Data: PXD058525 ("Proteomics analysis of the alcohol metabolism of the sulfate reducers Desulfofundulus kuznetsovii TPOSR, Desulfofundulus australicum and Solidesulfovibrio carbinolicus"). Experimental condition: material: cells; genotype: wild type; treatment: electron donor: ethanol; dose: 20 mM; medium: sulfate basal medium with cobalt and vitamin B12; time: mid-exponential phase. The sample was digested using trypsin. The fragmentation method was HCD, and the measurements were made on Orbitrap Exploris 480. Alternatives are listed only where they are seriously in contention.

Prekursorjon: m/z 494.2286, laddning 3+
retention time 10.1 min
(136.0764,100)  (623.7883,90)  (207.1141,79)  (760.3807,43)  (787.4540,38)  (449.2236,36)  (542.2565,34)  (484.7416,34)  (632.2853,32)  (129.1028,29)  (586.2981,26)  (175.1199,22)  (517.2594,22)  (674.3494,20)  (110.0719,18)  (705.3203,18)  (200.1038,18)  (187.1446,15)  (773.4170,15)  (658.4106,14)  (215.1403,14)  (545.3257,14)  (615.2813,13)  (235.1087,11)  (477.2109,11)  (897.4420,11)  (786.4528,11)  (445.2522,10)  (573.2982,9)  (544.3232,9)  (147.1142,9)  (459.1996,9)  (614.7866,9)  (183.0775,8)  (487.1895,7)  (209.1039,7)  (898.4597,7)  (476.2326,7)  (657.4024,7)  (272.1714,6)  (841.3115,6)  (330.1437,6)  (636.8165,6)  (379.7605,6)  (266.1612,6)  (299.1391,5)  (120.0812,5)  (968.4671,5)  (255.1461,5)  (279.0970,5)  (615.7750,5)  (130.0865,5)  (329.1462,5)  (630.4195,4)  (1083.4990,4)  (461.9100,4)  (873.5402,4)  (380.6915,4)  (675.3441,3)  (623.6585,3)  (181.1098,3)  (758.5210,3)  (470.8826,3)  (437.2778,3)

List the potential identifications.
1) AYYDAHKDNMPR (0.99)

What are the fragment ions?
Imm-Y 136.0764, y10++ 623.7883, a2+ 207.1141, y6+ 760.3807, y7++ 449.2236, y9++ 542.2565, y8++ 484.7416, y5+ 632.2853, y1+ 175.1199, y4+ 517.2594, Imm-H 110.0719, y11++ 705.3203, y10-NH3++ 615.2813, b2+ 235.1087, y7+ 897.4420, y10-H2O++ 614.7866, internal AH 209.1039, y8-NH3++ 476.2326, y2+ 272.1714, internal HK 266.1612, y2-NH3+ 255.1461, internal YD 279.0970, y9+ 1083.4990, y6++ 380.6915, internal AH-CO 181.1098
Looks chimeric with: AQELVAQAR/2 at m/z 493.28, with b2+ 200.1038, b3+ 329.1462, y4+ 445.2522, y5+ 544.3232, y6+ 657.4024, y7+ 786.4528